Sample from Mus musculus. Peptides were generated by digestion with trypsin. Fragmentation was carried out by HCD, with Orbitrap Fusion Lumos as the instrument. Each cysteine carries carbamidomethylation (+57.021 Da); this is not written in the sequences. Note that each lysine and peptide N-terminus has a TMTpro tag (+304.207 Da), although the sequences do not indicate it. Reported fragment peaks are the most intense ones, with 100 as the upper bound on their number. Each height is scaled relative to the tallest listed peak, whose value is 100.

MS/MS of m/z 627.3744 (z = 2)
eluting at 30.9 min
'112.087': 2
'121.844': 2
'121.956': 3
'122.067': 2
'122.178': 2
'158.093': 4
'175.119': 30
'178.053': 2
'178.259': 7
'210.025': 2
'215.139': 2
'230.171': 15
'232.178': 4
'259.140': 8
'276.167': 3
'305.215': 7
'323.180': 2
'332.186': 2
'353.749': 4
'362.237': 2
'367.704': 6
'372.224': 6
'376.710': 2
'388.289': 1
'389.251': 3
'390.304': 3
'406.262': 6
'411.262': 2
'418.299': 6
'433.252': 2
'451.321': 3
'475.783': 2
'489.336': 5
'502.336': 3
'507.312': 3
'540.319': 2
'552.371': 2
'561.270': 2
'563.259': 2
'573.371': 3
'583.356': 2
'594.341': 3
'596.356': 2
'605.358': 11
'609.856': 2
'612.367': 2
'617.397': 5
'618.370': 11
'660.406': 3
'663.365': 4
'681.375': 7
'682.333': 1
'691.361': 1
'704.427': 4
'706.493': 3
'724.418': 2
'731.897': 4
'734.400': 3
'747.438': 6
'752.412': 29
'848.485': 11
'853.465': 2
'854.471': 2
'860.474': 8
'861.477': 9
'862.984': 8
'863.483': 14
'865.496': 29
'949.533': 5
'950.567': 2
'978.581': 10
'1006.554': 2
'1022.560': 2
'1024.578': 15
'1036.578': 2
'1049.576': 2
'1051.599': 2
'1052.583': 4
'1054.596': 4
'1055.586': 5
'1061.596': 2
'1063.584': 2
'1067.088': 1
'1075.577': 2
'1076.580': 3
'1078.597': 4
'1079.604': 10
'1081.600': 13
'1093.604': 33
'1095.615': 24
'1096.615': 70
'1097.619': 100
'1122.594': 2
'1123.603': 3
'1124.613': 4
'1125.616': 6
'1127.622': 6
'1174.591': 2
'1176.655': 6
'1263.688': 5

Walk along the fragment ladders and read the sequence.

Neutral precursor mass: 1252.734 Da, from m/z 627.3744 at charge 2+.

y ladder (C-terminus first), start = water + proton (19.018):
y1 175.119: +156.101 = R
y2 276.167: +101.048 = T
y3 389.251: +113.084 = L/I
y4 502.336: +113.085 = L/I
y5 573.371: +71.035 = A
y6 660.406: +87.035 = S
y7 747.438: +87.032 = S
y8 848.485: +101.047 = T
How far from the last y ion to MH+? 405.26 = T with the terminal +304.21

Beginning at a proton (1.007), read the b ions from the N-terminus:
b1 406.262: +405.255 = T with the terminal +304.21
b2 507.312: +101.050 = T
b3 594.341: +87.029 = S
b4 681.375: +87.034 = S
b5 752.412: +71.037 = A
b6 865.496: +113.084 = L/I
b7 978.581: +113.085 = L/I
Last b ion to MH+ minus water: 257.15 = possibly R + T

The spectrum is assigned to TTSSALLTR, calculated mass 1252.731 Da. Caveat: nothing in these steps tells L from I.

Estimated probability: 99%
Assigned peaks: 112.087 -> imm. R-NH3; 158.093 -> y1-NH3+; 175.119 -> y1+; 259.140 -> y2-NH3+; 276.167 -> y2+; 305.215 -> whole tag; 372.224 -> y3-NH3+; 389.251 -> y3+; 406.262 -> b1+; 502.336 -> y4+; 507.312 -> b2+; 573.371 -> y5+; 594.341 -> b3+; 618.370 -> precursor-H2O++; 660.406 -> y6+; 663.365 -> b4-H2O+; 681.375 -> b4+; 724.418 -> a5+; 734.400 -> b5-H2O+; 747.438 -> y7+; 752.412 -> b5+; 848.485 -> y8+; 865.496 -> b6+; 978.581 -> b7+